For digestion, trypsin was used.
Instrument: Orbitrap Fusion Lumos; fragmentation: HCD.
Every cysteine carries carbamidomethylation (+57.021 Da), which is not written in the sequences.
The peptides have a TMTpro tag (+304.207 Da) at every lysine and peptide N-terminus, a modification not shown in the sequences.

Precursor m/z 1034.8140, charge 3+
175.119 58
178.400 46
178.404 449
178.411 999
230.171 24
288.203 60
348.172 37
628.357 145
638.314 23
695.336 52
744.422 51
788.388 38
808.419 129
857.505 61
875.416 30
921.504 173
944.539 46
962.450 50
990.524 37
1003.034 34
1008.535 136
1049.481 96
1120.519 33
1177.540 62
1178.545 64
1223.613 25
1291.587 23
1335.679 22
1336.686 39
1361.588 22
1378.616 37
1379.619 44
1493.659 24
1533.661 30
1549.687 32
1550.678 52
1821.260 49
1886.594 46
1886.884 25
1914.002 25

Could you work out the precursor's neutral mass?
3101.420 Da, the result of (m/z minus 1.00728) times 3.

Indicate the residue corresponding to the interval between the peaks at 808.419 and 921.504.
Spacing 113.085 -> leucine or isoleucine (L/I), residue mass 113.084.

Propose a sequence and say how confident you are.
GM(+15.99)EGLISPTEAM(+15.99)GNSNGASSSCPGWLR
Estimated probability: 99%

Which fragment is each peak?
175.119 → y1
288.203 → y2
628.357 → y5
788.388 → y6
875.416 → y7
962.450 → y8
1049.481 → y9
1120.519 → y10
1177.540 → y11
1291.587 → y12
1378.616 → y13
1549.687 → y15
638.314 → b3
695.336 → b4
808.419 → b5
921.504 → b6
1008.535 → b7
1335.679 → b10
1361.588 → y13-NH3
744.422 → b5-CH4SO
857.505 → b6-CH4SO
944.539 → b7-CH4SO
990.524 → b7-H2O
1178.545 → y11 13C
1379.619 → y13 13C
1550.678 → y15 13C

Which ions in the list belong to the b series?
b3, b4, b5, b6, b7 and b10.

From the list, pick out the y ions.
y1, y2, y5, y6, y7, y8, y9, y10, y11, y12, y13 and y15.

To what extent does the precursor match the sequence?
That is an error of +0.8 ppm, since the calculated m/z is 1034.8132.

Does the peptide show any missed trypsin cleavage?
No missed sites.